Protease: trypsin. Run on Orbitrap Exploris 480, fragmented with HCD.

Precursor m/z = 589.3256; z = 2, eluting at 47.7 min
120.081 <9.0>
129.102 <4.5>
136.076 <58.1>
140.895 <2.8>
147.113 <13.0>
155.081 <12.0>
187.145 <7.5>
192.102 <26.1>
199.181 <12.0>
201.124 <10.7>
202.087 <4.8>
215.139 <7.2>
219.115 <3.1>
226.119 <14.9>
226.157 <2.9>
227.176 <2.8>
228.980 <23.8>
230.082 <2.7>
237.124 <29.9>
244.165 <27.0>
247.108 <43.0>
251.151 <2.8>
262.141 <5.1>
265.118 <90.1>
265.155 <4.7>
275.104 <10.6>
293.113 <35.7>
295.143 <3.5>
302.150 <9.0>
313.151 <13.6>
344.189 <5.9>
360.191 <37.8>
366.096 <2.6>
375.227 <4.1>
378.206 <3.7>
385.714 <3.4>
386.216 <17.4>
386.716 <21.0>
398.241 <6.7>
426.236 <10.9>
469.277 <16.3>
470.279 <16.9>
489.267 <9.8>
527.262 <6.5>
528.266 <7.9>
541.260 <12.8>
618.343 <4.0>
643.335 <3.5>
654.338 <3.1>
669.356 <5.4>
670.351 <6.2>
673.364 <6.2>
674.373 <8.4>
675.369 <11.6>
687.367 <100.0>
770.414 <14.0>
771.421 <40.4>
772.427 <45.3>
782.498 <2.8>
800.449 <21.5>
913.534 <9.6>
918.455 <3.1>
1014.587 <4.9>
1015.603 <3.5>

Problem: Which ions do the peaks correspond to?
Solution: y(1) 147.113, y(2) 262.141, y(3) 375.227, y(4) 489.267, y(6) 687.367, y(6)++ 344.189, y(7) 800.449, y(8) 913.534, y(9) 1014.587, b(2) 265.118, b(3) 378.206, y(1)-H2O 129.102, y(6)-H2O 669.356, y(6)-NH3 670.351, b(2)-H2O 247.108, b(3)-H2O 360.191, a(2) 237.124, int. TI-CO 187.145, int. II-CO 199.181, int. TI 215.139, int. II 227.176, int. PTN 313.151, int. IPTN 426.236, int. PTNLD 541.260, imm(Y) 136.076

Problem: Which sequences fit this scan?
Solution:
  YTIIPTNLDK [confident]

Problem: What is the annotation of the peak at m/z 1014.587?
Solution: Ion: y(9). m/z: 1014.587. Corresponds to the last 9 residues (TIIPTNLDK), charge 1+.

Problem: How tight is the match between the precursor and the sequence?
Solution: Calc. m/z 589.3268, error -2.0 ppm.

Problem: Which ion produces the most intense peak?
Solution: m/z: 687.367 | Ion: y(6) | Description: the last 6 residues (PTNLDK), charge 1+

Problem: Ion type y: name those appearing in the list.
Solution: y1, y2, y3, y4, y6, y7, y8 and y9.